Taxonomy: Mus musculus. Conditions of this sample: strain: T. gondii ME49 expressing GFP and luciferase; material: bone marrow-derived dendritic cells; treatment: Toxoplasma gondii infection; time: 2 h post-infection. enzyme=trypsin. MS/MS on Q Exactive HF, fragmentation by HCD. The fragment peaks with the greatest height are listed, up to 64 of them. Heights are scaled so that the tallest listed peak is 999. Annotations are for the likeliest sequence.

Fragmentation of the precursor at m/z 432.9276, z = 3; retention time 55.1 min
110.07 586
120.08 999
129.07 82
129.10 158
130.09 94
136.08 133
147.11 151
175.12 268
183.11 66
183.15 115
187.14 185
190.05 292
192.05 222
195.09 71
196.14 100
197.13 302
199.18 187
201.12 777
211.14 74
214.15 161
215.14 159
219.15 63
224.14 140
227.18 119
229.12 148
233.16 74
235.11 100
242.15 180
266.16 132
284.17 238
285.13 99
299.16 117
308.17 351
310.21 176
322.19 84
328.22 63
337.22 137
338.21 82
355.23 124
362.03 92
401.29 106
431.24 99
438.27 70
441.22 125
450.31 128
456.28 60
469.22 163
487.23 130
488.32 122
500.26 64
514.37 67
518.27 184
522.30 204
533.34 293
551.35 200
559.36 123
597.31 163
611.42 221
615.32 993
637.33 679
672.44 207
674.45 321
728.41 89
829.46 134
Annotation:
147.11: y1 +K
284.17: y2 +H
431.24: y3 +F
518.27: y4 +S
615.32: y5 +P
308.17: y5^2
728.41: y6 +L
829.46: y7 +T
242.15: b2 +QI
355.23: b3 +I
129.10: y1-H2O
130.09: y1-NH3
266.16: y2-H2O
500.26: y4-H2O
597.31: y5-H2O
299.16: y5-H2O^2
224.14: b2-H2O
337.22: b3-H2O
338.21: b3-NH3
450.31: b4-H2O
551.35: b5-H2O
214.15: a2
183.15: int(LP-CO)
187.14: int(LT-CO)
197.13: int(LT-H2O)
199.18: int(II-CO)
211.14: int(LP)
215.14: int(LT)
227.18: int(II)
235.11: int(SF)
285.13: int(FH)
310.21: int(ILT-H2O)
328.22: int(ILT)
469.22: int(PSFH)
110.07: H immonium
120.08: F immonium
Candidate: QIILTLPSFHK
Chance of being right: 0.99
Mods: none
Bonds covered: 9 of 10
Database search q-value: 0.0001
Protein match: Type II inositol 1,4,5-trisphosphate 5-phosphatase (Inpp5b, Q8K337)
Measured neutral mass: 1295.761 Da